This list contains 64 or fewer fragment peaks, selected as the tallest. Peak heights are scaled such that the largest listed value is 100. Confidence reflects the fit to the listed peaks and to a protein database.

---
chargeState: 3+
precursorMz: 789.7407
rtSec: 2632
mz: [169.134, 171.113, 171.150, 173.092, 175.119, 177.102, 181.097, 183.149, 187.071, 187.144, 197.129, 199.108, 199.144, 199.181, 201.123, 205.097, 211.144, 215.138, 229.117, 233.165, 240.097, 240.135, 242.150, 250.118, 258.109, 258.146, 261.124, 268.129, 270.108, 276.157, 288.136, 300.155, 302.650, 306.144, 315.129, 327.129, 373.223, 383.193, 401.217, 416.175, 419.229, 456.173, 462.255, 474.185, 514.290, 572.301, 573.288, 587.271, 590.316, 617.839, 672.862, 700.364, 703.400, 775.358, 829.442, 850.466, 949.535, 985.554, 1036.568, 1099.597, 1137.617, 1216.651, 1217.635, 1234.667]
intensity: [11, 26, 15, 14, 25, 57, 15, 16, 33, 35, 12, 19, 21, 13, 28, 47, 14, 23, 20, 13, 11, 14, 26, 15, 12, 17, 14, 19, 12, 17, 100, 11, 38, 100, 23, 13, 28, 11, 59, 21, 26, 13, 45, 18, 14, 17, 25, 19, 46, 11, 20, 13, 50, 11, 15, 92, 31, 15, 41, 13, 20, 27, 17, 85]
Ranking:
1. GFTIIDATGEQPTSVFIQSVEK (99%)
Mods: none; Calculated monoisotopic mass: 2366.2006 Da; Explained intensity: 76%; Cleavages seen: 12 of 21; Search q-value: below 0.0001; Protein match: E1 ubiquitin-activating enzyme (EmuJ_000711500, A0A068Y8K3); Residues: 201-222; Organism: Echinococcus multilocularis
Peaks accounted for:
| m/z | ion |
|---|---|
| 171.113 | internal-PT-CO |
| 173.092 | internal-AT |
| 177.102 | a2 |
| 181.097 | internal-PT-H2O |
| 187.071 | internal-DA |
| 187.144 | internal-TI-CO |
| 197.129 | internal-TI-H2O |
| 199.108 | internal-PT |
| 201.123 | internal-ID-CO |
| 205.097 | b2 |
| 215.138 | internal-TI |
| 229.117 | internal-ID |
| 240.097 | internal-EQ-H2O |
| 242.150 | internal-IQ |
| 258.109 | internal-EQ |
| 258.146 | y2-H2O |
| 276.157 | y2 |
| 288.136 | b3-H2O |
| 300.155 | internal-IDA |
| 306.144 | b3 |
| 315.129 | internal-GEQ |
| 401.217 | b4-H2O |
| 416.175 | internal-TGEQ |
| 419.229 | b4 |
| 462.255 | y4 |
| 572.301 | y5-H2O |
| 573.288 | y5-NH3 |
| 590.316 | y5 |
| 617.839 | y11++ |
| 672.862 | y12-H2O++ |
| 700.364 | b7-H2O |
| 703.400 | y6 |
| 850.466 | y7 |
| 949.535 | y8 |
| 1036.568 | y9 |
| 1137.617 | y10 |
| 1216.651 | y11-H2O |
| 1217.635 | y11-NH3 |
| 1234.667 | y11 |

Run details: Material from Echinococcus multilocularis was analysed. Peptides were produced with trypsin as the protease. The fragmentation method was HCD.